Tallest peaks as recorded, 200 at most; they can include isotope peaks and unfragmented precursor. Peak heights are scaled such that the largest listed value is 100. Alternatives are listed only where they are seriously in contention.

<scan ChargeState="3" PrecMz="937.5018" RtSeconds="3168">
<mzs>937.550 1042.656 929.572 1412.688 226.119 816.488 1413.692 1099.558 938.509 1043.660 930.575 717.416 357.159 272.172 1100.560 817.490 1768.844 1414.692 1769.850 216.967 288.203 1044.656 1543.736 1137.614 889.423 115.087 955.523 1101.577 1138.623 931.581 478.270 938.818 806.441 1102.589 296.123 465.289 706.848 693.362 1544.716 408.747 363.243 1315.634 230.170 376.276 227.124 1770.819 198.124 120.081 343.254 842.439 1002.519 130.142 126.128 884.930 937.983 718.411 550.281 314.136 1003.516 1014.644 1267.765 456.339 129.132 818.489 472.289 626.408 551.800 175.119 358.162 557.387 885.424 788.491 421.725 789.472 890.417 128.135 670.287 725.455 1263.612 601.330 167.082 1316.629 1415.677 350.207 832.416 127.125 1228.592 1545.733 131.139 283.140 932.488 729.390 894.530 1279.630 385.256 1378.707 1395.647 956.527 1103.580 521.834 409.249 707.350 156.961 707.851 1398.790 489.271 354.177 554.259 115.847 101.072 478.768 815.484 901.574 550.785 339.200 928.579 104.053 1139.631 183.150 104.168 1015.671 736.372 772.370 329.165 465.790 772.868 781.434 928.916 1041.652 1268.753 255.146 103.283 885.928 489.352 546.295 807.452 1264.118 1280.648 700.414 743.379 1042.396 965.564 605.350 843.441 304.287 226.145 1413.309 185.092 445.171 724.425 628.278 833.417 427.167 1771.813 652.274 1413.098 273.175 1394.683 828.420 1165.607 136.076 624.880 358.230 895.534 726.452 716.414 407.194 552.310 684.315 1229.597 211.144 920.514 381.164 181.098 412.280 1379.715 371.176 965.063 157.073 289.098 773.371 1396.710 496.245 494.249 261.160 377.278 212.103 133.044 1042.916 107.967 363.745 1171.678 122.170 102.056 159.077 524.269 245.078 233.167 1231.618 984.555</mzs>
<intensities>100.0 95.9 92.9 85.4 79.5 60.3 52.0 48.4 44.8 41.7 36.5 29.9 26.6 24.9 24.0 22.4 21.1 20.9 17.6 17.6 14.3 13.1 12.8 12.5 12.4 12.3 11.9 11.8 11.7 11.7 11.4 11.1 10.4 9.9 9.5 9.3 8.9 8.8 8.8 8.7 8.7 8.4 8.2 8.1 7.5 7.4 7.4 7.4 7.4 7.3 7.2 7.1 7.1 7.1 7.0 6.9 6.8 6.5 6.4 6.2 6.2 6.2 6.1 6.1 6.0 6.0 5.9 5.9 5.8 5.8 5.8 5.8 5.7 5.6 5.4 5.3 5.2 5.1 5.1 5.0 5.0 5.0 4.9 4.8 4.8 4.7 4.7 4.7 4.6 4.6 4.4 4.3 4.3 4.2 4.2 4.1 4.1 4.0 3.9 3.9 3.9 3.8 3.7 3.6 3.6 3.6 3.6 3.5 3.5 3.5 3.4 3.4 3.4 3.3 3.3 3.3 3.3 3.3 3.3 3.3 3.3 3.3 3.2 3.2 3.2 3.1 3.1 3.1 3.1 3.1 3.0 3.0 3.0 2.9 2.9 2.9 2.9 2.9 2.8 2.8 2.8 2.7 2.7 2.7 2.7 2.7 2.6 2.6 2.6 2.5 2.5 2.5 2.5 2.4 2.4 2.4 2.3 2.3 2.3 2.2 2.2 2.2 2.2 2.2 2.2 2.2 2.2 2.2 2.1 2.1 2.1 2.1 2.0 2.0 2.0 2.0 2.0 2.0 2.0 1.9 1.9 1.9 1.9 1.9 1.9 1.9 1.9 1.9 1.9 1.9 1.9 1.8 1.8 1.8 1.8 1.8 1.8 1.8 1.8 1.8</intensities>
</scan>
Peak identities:
- 175.119: y1 +R
- 272.172: y2 +P
- 385.256: y3 +L
- 472.289: y4 +S
- 601.330: y5 +E
- 729.390: y6 +Q
- 889.423: y7 +C(cam)
- 1099.558: y9 +PI
- 550.281: y9++
- 1228.592: y10 +E
- 1315.634: y11 +S
- 1412.688: y12 +P
- 706.848: y12++
- 1543.736: y13 +M
- 772.370: y13++
- 1768.844: y15 +PQ
- 884.930: y15++
- 343.254: b1 +(tmt)-I
- 456.339: b2 +L
- 557.387: b3 +T
- 717.416: b4 +C(cam)
- 816.488: b5 +V
- 929.572: b6 +L
- 1042.656: b7 +L
- 1267.765: b9 +PQ
- 255.146: y2-NH3
- 1394.683: y12-H2O
- 788.491: a5
- 901.574: a6
- 167.082: internal PS-H2O
- 183.150: internal LP-CO
- 185.092: internal PS
- 198.124: internal PQ-CO
- 211.144: internal LP
- 226.119: internal PQ
- 289.098: internal C(cam)Q
- 296.123: internal PSE-H2O
- 314.136: internal PSE
- 357.159: internal PQM
- 371.176: internal PIC(cam)
- 524.269: internal PSEPI
- 628.278: internal PIC(cam)QE
- 670.287: internal PQMPSE
- 101.072: imm Q
- 102.056: imm E
- 104.053: imm M
- 133.044: imm C(cam)
- 230.170: tag ion
- 126.128: reporter ion
- 127.125: reporter ion
- 128.135: reporter ion
- 129.132: reporter ion
- 130.142: reporter ion
- 131.139: reporter ion
- 227.124: internal PQ M+1
- 273.175: y2 M+1
- 358.162: internal PQM M+1
- 550.785: y9++ M+1
- 707.350: y12++ M+1
- 707.851: y12++ M+2
- 772.868: y13++ M+1
- 773.371: y13++ M+2
- 817.490: b5 M+1
- 818.489: b5 M+2
- 885.424: y15++ M+1
- 885.928: y15++ M+2
- 930.575: b6 M+1
- 931.581: b6 M+2
- 1043.660: b7 M+1
- 1044.656: b7 M+2
- 1100.560: y9 M+1
- 1229.597: y10 M+1
- 1316.629: y11 M+1
- 1413.692: y12 M+1
- 1414.692: y12 M+2
- 1769.850: y15 M+1
Sequences that fit:
- (tmt)-ILTC(cam)VLLPQMPSEPIC(cam)QESLPR (prob. 99%)
Mods: a TMT 6/10/11-plex tag on the N-terminus, carbamidomethylation on C4 and carbamidomethylation on C16
Theoretical neutral mass: 2809.4743 Da
Precursor mass error: +3.3 ppm
Explained intensity: 62%
Bond coverage: 19 of 21
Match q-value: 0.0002
Observed mass: 2809.484 Da
Stretches of unproven order: P8-Q9, P14-I15

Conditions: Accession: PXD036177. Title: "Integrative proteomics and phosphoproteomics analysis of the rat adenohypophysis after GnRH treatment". The sample analysed here came from Rattus norvegicus. Adenohypophysis lysed in 8 M urea, reduced, alkylated, trypsin digested, TMT labelled, high-pH reverse-phase fractionated, IMAC phosphopeptide enrichment; EASY-nLC 1200 nanoLC coupled to Q Exactive HF-X, DDA, MaxQuant. Sample details: material: adenohypophysis; multiplexed conditions: negative control and GnRH (gonadorelin) treated. The sample was digested using trypsin. Ion dissociation was performed by HCD.